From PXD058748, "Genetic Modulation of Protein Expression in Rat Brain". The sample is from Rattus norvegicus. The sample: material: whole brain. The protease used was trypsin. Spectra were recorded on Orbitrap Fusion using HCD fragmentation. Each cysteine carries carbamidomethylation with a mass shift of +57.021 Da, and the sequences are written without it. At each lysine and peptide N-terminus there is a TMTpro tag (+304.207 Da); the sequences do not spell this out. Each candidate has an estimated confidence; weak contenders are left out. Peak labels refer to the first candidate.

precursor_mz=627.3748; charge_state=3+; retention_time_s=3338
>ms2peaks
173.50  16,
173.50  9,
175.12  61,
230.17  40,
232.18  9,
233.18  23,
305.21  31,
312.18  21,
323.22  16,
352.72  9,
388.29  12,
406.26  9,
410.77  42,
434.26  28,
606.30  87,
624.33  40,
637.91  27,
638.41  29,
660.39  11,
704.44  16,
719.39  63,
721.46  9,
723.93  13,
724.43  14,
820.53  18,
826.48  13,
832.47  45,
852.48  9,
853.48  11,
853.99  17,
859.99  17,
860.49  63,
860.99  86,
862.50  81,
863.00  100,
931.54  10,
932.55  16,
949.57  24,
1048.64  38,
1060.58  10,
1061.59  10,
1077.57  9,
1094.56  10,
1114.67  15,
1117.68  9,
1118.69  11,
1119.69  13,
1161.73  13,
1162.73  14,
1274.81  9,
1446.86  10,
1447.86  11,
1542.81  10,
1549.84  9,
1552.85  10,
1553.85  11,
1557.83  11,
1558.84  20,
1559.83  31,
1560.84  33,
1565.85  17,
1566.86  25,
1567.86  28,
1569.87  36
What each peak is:
175.12 → y1 +R
721.46 → y3 +NK
820.53 → y4 +V
410.77 → y4^2
949.57 → y5 +E
1048.64 → y6 +V
1161.73 → y7 +I
1274.81 → y8 +L
637.91 → y8^2
1446.86 → y10 +GD
723.93 → y10^2
434.26 → b1 +E
606.30 → b3 +GD
719.39 → b4 +L
832.47 → b5 +I
931.54 → b6 +V
1060.58 → b7 +E
704.44 → y3-NH3
352.72 → y3-NH3^2
932.55 → y5-NH3
406.26 → a1
305.21 → tag ion
638.41 → y8^2 M+1
724.43 → y10^2 M+1
1061.59 → b7 M+1
1162.73 → y7 M+1
1447.86 → y10 M+1
Possible identities:
* EGDLIVEVNKR	firm
Mods: only the fixed ones; Chemical formula: C70[13C]14H144N18[15N]4O25; Calculated monoisotopic mass: 1879.1024 Da; Mass error: +0.1 ppm; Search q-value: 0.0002; Neutral mass: 1879.103 Da; Order taken from the database: G2-D3, N9-K10